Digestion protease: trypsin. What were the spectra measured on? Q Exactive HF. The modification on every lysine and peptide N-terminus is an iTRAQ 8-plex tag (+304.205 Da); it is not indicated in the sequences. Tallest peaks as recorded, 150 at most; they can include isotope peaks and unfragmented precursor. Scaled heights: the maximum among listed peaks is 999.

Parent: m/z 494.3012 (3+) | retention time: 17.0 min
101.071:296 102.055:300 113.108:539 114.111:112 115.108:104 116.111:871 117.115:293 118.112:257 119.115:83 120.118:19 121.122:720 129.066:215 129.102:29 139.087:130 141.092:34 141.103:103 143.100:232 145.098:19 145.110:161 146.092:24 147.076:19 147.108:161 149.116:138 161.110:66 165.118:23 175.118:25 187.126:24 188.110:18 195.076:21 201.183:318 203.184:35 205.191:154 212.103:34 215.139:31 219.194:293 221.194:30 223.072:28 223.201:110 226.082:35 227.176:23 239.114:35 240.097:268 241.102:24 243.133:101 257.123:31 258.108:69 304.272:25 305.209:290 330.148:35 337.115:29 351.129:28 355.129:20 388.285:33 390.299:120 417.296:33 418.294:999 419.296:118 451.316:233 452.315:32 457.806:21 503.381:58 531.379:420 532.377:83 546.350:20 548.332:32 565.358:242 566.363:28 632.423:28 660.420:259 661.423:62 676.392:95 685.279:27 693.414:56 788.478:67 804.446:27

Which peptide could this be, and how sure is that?
LLEQQNK - high, 99%

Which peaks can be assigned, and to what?
Q immonium 101.071
E immonium 102.055
reporter 113.108
reporter 114.111
reporter 115.108
reporter 116.111
reporter 117.115
reporter 118.112
reporter 119.115
reporter 120.118
reporter 121.122
tag ion 305.209
a1 390.299
b1 418.294
b1 isotope 419.296
y1 451.316
a2 503.381
b2 531.379
b2 isotope 532.377
y2-NH3 548.332
y2 565.358
y2 isotope 566.363
a3 632.423
b3 660.420
b3 isotope 661.423
y3-NH3 676.392
y3 693.414
b4 788.478
y4-NH3 804.446

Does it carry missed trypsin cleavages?
None.